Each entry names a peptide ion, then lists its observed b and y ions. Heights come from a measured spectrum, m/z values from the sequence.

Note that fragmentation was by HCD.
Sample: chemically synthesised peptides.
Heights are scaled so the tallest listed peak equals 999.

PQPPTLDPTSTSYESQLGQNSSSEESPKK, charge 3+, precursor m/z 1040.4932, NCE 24
Masse 226.119, Int. 727 b2
Masse 459.293, Int. 45 y4
Masse 749.383, Int. 91 b7
Masse 803.389, Int. 45 y15++
Masse 1092.517, Int. 45 y10
Masse 1186.048, Int. 227 y22++
Masse 1243.562, Int. 91 y23++
Masse 1277.597, Int. 136 y12
Masse 1390.681, Int. 45 y13
Masse 1399.154, Int. 136 y26++
Masse 1447.681, Int. 999 y27++

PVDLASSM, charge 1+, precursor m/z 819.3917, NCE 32
Masse 150.058, Int. 20 y1
Masse 197.128, Int. 130 b2
Masse 237.090, Int. 30 y2
Masse 312.155, Int. 999 b3
Masse 324.122, Int. 20 y3
Masse 395.159, Int. 10 y4
Masse 425.239, Int. 280 b4
Masse 496.277, Int. 160 b5
Masse 583.309, Int. 60 b6
Masse 670.341, Int. 20 b7

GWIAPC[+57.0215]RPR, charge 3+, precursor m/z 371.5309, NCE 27
Masse 175.119, Int. 70 y1
Masse 244.108, Int. 230 b2
Masse 272.172, Int. 40 y2
Masse 343.182, Int. 400 y5++
Masse 378.700, Int. 509 y6++
Masse 435.242, Int. 999 y7++
Masse 528.282, Int. 10 y8++
Masse 685.356, Int. 80 y5
Masse 756.393, Int. 10 y6

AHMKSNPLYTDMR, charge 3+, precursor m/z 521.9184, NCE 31
Masse 175.119, Int. 90 y1
Masse 209.103, Int. 290 b2
Masse 306.159, Int. 699 y2
Masse 335.160, Int. 20 b6++
Masse 340.144, Int. 90 b3
Masse 343.152, Int. 20 y5++
Masse 383.687, Int. 230 b7++
Masse 421.186, Int. 60 y3
Masse 440.229, Int. 140 b8++
Masse 448.221, Int. 80 y7++
Masse 468.239, Int. 20 b4
Masse 522.234, Int. 300 y4
Masse 555.271, Int. 30 b5
Masse 572.284, Int. 20 b10++
Masse 612.806, Int. 180 y10++
Masse 629.798, Int. 20 b11++
Masse 669.314, Int. 150 b6
Masse 678.326, Int. 60 y11++
Masse 685.297, Int. 999 y5
Masse 798.381, Int. 110 y6
Masse 879.451, Int. 30 b8
Masse 895.434, Int. 80 y7
Masse 1096.509, Int. 40 y9

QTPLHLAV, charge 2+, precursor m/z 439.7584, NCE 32
Masse 118.086, Int. 881 y1
Masse 189.123, Int. 764 y2
Masse 230.114, Int. 470 b2
Masse 289.158, Int. 118 b5++
Masse 302.207, Int. 118 y3
Masse 325.205, Int. 588 y6++
Masse 345.700, Int. 59 b6++
Masse 381.219, Int. 118 b7++
Masse 439.266, Int. 881 y4
Masse 552.350, Int. 235 y5
Masse 577.309, Int. 176 b5
Masse 649.403, Int. 999 y6
Masse 750.451, Int. 88 y7
Masse 761.430, Int. 29 b7

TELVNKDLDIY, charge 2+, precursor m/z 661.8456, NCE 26
Masse 182.081, Int. 350 y1
Masse 231.098, Int. 450 b2
Masse 295.165, Int. 120 y2
Masse 344.182, Int. 200 b3
Masse 443.250, Int. 50 b4
Masse 514.767, Int. 250 b9++
Masse 571.309, Int. 40 b10++
Masse 766.398, Int. 30 y6
Masse 800.415, Int. 60 b7
Masse 880.441, Int. 170 y7
Masse 913.499, Int. 80 b8
Masse 979.509, Int. 140 y8
Masse 1028.526, Int. 999 b9
Masse 1092.594, Int. 200 y9
Masse 1141.610, Int. 170 b10

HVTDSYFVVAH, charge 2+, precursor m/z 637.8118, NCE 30
Masse 156.077, Int. 999 y1
Masse 227.114, Int. 559 y2
Masse 237.135, Int. 979 b2
Masse 326.182, Int. 280 y3
Masse 338.182, Int. 170 b3
Masse 475.224, Int. 200 b8++
Masse 703.305, Int. 130 b6
Masse 850.373, Int. 380 b7
Masse 949.441, Int. 460 b8
Masse 1038.489, Int. 609 y9
Masse 1048.510, Int. 170 b9
Masse 1119.547, Int. 160 b10
Masse 1137.557, Int. 120 y10

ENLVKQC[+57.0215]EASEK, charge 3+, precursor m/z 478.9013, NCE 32
Masse 147.113, Int. 170 y1
Masse 244.093, Int. 130 b2
Masse 276.155, Int. 70 y2
Masse 357.177, Int. 30 b3
Masse 362.153, Int. 20 y6++
Masse 363.187, Int. 200 y3
Masse 426.182, Int. 20 y7++
Masse 434.225, Int. 350 y4
Masse 490.229, Int. 999 y8++
Masse 539.763, Int. 460 y9++
Masse 563.267, Int. 160 y5
Masse 596.306, Int. 190 y10++
Masse 653.327, Int. 50 y11++
Masse 723.298, Int. 240 y6
Masse 851.356, Int. 300 y7
Masse 979.451, Int. 100 y8
Masse 1078.520, Int. 10 y9

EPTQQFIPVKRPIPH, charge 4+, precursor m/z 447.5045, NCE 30
Masse 156.077, Int. 60 y1
Masse 253.130, Int. 150 y2
Masse 315.199, Int. 150 y8+++
Masse 352.894, Int. 10 y9+++
Masse 374.235, Int. 30 y6++
Masse 423.769, Int. 50 y7++
Masse 472.295, Int. 999 y8++
Masse 528.837, Int. 60 y9++
Masse 584.267, Int. 60 b5
Masse 602.372, Int. 20 y10++
Masse 619.367, Int. 20 y5
Masse 666.401, Int. 30 y11++
Masse 731.336, Int. 50 b6
Masse 747.462, Int. 70 y6
Masse 846.531, Int. 30 y7
Masse 943.584, Int. 30 y8